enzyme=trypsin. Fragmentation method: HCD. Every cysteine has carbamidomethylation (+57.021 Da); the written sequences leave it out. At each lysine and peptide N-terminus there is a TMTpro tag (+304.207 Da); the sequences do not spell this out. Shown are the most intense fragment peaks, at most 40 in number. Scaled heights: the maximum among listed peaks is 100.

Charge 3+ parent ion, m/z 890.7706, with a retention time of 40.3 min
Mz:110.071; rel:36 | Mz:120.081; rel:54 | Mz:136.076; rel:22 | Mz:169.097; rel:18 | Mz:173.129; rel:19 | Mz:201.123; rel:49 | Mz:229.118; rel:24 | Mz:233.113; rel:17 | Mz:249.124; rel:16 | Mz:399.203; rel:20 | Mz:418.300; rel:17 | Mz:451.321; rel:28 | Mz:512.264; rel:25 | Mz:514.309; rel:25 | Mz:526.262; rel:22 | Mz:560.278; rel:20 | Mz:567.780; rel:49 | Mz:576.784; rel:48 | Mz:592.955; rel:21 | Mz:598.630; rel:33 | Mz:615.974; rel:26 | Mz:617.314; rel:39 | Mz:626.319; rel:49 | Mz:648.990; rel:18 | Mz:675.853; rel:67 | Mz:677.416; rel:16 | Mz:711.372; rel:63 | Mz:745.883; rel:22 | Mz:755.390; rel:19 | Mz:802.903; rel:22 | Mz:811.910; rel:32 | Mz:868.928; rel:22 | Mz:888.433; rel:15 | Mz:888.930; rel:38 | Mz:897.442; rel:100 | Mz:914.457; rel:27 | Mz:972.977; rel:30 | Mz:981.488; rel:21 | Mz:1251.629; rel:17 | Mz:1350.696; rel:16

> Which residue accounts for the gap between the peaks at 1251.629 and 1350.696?
Measured gap 99.067 versus residue mass 99.068: a match to valine (V).

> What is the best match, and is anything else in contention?
  LHDEDHTVVASNNGPAFTVEVD - confident, 99%

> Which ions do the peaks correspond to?
233.113 = y2; 418.300 = b1; 914.457 = b5; 526.262 = b6^2; 576.784 = b7^2; 1251.629 = b8; 626.319 = b8^2; 1350.696 = b9; 675.853 = b9^2; 711.372 = b10^2; 811.910 = b12^2; 868.928 = b13^2; 897.442 = b14^2; 981.488 = b16^2; 567.780 = b7-18^2; 617.314 = b8-18^2; 745.883 = b11-18^2; 802.903 = b12-18^2; 888.433 = b14-18^2; 888.930 = b14-17^2; 972.977 = b16-17^2; 169.097 = int. PA; 173.129 = int. TV-28; 201.123 = int. TV; 229.118 = int. VE; 249.124 = int. FT; 110.071 = H immonium; 120.081 = F immonium

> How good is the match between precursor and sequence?
The error is +0.2 ppm relative to the theoretical m/z of 890.7704.